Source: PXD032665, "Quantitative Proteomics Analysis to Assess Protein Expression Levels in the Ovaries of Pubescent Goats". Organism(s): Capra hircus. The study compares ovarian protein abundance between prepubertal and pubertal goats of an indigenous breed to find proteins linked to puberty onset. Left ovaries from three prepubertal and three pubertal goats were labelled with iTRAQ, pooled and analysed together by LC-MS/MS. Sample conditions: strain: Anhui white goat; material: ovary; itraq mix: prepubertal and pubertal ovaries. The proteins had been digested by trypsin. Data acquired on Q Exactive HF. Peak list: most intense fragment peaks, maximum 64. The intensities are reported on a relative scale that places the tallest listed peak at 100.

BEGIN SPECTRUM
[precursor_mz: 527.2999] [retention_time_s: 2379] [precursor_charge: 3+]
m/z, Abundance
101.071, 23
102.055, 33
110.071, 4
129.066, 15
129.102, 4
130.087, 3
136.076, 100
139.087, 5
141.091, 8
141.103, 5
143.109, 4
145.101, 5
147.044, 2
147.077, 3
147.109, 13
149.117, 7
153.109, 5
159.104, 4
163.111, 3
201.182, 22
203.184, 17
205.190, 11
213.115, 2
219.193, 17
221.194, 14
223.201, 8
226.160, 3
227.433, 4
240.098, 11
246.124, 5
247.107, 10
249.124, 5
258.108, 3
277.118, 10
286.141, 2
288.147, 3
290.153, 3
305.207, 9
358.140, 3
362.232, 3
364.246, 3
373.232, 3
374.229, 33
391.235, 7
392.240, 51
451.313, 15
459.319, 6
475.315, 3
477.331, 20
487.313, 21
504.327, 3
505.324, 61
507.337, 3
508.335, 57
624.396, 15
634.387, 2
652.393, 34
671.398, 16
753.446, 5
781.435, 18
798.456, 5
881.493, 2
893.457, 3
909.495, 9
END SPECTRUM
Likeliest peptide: (+304.21)-SLFEQYGK(+304.21) (99%)
Error: -5.6 ppm
Share of listed intensity explained: 64%
Bonds covered: 7 of 7
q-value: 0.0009
Order taken from the database: none
Assignments: Y immonium 136.076; b2 505.324; y2 508.335; b1 392.240; b3 652.393; E immonium 102.055; Q immonium 101.071; b2-H2O 487.313; a2 477.331; b4 781.435; y3 671.398; a3 624.396; y1 451.313; EQ-H2O internal 240.098; FE internal 277.118; b5 909.495; whole tag 305.207; a1 364.246; y1²⁺ 226.160; EQ internal 258.108; b3-H2O 634.387; a5 881.493